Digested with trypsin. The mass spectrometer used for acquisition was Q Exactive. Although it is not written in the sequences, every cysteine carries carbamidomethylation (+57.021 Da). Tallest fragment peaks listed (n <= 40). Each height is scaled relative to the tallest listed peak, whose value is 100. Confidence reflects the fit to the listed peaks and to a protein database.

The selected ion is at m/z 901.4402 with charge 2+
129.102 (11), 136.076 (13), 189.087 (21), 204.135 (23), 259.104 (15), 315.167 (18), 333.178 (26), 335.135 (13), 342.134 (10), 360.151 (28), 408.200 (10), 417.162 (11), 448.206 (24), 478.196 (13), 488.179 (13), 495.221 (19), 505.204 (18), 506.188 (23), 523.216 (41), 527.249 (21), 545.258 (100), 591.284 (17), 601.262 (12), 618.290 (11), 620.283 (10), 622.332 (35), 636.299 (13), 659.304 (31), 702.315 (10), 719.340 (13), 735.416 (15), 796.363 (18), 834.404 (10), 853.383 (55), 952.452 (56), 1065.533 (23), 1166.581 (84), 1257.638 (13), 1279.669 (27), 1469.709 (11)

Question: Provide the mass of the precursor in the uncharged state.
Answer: (m/z − 1.00728) × 2 = 1800.866 Da.

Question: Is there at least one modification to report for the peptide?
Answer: Negative.

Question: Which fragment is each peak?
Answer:
204.14  y2 +GK
333.18  y3 +E
448.21  y4 +D
545.26  y5 +P
659.30  y6 +N
796.36  y7 +H
853.38  y8 +G
952.45  y9 +V
1065.53  y10 +I
1166.58  y11 +T
1279.67  y12 +I
189.09  b2 +TS
360.15  b4 +GN
523.22  b5 +Y
636.30  b6 +I
1257.64  b12
1469.71  b14 +PD
129.10  y1-H2O
315.17  y3-H2O
527.25  y5-H2O
505.20  b5-H2O
506.19  b5-NH3
618.29  b6-H2O
719.34  b7-H2O
495.22  a5
259.10  internal SGN
335.14  internal GNY
408.20  internal VGHN
136.08  immonium Y

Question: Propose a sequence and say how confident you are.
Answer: TSGNYITIVGHNPDEGK (very high)

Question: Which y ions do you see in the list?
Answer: y2, y3, y4, y5, y6, y7, y8, y9, y10, y11 and y12.

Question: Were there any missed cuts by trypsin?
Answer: None.

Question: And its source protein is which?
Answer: Uncharacterized protein (FUG_LOCUS245058, A0A679NLN3, Gibberella zeae), residues 129 to 145.

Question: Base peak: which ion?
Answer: Ion y5 is the peak at m/z 545.258: the last 5 residues (PDEGK), charge 1+.